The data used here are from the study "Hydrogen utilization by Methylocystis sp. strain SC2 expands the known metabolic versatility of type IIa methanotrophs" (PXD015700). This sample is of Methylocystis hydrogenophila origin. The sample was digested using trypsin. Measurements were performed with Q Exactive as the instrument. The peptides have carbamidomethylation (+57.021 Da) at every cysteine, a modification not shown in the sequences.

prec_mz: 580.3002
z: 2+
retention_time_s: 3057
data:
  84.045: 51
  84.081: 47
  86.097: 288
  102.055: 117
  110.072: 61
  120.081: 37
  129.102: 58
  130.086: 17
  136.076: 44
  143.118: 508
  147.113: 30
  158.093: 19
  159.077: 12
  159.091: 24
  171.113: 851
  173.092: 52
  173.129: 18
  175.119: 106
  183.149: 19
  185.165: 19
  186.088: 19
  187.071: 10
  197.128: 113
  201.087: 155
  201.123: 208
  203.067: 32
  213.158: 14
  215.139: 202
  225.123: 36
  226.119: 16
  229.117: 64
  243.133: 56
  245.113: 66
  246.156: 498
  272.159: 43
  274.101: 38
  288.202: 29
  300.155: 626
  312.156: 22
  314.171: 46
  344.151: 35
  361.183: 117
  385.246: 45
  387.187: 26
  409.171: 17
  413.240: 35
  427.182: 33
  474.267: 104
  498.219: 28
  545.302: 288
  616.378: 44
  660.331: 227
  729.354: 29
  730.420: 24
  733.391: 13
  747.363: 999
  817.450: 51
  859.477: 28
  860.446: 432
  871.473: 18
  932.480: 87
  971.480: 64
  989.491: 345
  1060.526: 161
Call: VAEISGALDER
Confidence in the match: 99%
Modified residues: none
Theoretical neutral mass: 1158.5881 Da
Backbone bonds with an ion: 6 of 10
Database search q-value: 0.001
Measured neutral mass: 1158.586 Da
Residues the ladder does not order: G6-E10
Explained peaks:
84.045 → immonium E-H2O
86.097 → immonium L/I
102.055 → immonium E
143.118 → a(2)
158.093 → y(1)-NH3
171.113 → b(2)
173.092 → int. AE-CO
173.129 → int. IS-CO
175.119 → y(1)
201.087 → int. AE
201.123 → int. IS
215.139 → int. EI-CO
225.123 → int. EI-H2O
243.133 → int. EI
272.159 → a(3)
300.155 → b(3)
314.171 → int. AEI
385.246 → a(4)
387.187 → int. EISG
413.240 → b(4)
660.331 → y(6)
729.354 → y(7)-H2O
747.363 → y(7)
860.446 → y(8)
971.480 → y(9)-H2O
989.491 → y(9)
1060.526 → y(10)
Likely also present: DLDSNASALVR, charge 2, m/z 580.80; its peaks: b(2) 229.117, y(6) 616.378, y(7) 730.420, y(8) 817.450, y(9) 932.480